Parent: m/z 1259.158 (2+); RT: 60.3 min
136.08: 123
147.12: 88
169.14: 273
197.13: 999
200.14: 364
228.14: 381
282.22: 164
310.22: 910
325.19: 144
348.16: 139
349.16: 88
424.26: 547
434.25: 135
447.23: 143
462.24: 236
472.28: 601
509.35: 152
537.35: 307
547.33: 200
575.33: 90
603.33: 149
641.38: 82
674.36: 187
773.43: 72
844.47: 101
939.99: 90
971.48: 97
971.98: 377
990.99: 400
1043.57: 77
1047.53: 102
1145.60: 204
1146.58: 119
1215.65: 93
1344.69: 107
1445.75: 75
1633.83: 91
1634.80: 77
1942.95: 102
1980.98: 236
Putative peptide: NIPVIPSYGMTETAAQAVAMPLDK, probability 99%
Matched intensity: 78%
Taxon: Brochothrix thermosphacta
Interpreted peaks: 136.08: immonium Y, 147.12: y1+, 169.14: internal PV-CO, 197.13: internal PV, 200.14: a2+, 228.14: b2+, 310.22: internal IPV, 325.19: b3+, 348.16: internal PSY, 424.26: b4+, 472.28: y4+, 509.35: a5+, 537.35: b5+, 603.33: y5+, 674.36: y6+, 773.43: y7+, 844.47: y8+, 990.99: y19++, 1043.57: y10+, 1047.53: y20++, 1145.60: y22++, 1215.65: y12+, 1344.69: y13+, 1445.75: y14+, 1633.83: y16+, 1980.98: y19+

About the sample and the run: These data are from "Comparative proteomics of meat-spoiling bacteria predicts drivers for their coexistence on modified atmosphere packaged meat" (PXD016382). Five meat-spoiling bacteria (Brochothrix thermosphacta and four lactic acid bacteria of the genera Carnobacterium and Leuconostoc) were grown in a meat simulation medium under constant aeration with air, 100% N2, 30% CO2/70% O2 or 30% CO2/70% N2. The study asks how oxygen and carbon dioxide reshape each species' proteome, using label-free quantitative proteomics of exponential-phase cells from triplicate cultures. Experimental condition: material: bacterial cells; medium: meat simulation medium; time: exponential growth phase. The peptides come from proteins digested with trypsin. Acquisition: HCD on Q Exactive HF-X.